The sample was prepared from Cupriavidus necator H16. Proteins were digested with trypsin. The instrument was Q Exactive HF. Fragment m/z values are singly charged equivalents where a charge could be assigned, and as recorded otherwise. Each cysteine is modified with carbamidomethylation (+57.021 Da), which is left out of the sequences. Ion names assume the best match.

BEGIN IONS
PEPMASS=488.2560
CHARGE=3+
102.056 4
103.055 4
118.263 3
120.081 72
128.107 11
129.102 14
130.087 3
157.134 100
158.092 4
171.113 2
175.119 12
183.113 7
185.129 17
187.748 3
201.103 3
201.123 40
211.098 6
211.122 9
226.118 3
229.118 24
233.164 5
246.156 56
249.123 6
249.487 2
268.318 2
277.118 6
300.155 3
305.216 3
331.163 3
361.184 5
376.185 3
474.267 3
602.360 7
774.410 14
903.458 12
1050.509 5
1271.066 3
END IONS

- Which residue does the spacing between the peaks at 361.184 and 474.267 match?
  The spacing of 113.083 matches leucine or isoleucine (L/I), whose residue mass is 113.084.

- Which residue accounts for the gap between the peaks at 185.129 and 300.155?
  The gap equals 115.026 and corresponds to aspartate (D), which has a residue mass of 115.027.

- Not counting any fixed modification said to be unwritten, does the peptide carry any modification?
  No modification to report.

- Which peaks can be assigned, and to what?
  {"175.119": "y1", "246.156": "y2", "361.184": "y3", "474.267": "y4", "602.360": "y5", "774.410": "y7", "903.458": "y8", "1050.509": "y9", "185.129": "b2", "300.155": "b3", "158.092": "y1-NH3", "157.134": "a2", "201.123": "int. ID-CO", "229.118": "int. ID", "249.123": "int. FE-CO", "277.118": "int. FE", "376.185": "int. DLF", "102.056": "immonium E", "120.081": "immonium F"}

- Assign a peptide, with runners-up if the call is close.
  AIDLFEGDKIDAR, 99%

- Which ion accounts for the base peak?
  The peak at m/z 157.134 is assigned to a2, which represents the first 2 residues (AI), charge 1+, minus CO.

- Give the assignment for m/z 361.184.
  At m/z 361.184: y3, corresponding to the last 3 residues (DAR), charge 1+.

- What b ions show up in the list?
  b2 and b3.